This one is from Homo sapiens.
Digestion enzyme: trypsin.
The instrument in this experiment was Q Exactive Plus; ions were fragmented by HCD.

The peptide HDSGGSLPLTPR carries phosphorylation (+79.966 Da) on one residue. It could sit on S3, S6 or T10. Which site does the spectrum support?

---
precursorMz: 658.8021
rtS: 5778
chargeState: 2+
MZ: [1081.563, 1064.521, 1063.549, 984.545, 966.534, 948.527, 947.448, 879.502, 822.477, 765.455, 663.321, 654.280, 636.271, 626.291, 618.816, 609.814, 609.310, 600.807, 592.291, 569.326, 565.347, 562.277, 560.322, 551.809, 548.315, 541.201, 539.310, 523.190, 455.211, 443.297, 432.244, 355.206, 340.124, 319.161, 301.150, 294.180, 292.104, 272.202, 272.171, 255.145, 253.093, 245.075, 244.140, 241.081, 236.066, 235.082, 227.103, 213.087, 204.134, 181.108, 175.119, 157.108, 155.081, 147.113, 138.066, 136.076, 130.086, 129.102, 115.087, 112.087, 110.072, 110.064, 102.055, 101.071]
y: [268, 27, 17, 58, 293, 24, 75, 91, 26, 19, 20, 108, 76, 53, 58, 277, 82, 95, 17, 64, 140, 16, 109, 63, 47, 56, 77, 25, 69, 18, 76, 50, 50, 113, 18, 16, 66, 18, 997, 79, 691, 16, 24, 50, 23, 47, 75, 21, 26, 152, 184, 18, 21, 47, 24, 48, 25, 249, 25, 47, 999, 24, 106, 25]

Checked against b6 at 541.201, b7 at 654.280 and y5 at 663.321: T10 fits, no fit for S6. Ion evidence (b3 at 340.124, b6 at 541.201 and b7 at 654.280) fits T10, not S3. T10 carries the modification: HDSGGSLPLT[Phospho]PR.

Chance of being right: 99%
Fragment matches: [(110.072, "imm. H"), (272.171, "y2"), (253.093, "b2"), (966.534, "y10-H3PO4"), (609.814, "prec-H3PO4²⁺"), (1081.563, "y11-H3PO4"), (175.119, "y1"), (565.347, "y5-H3PO4"), (654.280, "b7"), (879.502, "y9-H3PO4"), (255.145, "y2-NH3"), (636.271, "b7-H2O"), (947.448, "b10-H3PO4"), (541.201, "b6"), (626.291, "a7"), (340.124, "b3"), (355.206, "y3-H3PO4"), (112.087, "imm. R-NH3"), (235.082, "b2-H2O"), (1064.521, "y10"), (822.477, "y8-H3PO4"), (523.190, "b6-H2O"), (663.321, "y5"), (765.455, "y7-H3PO4"), (157.108, "y1-H2O")]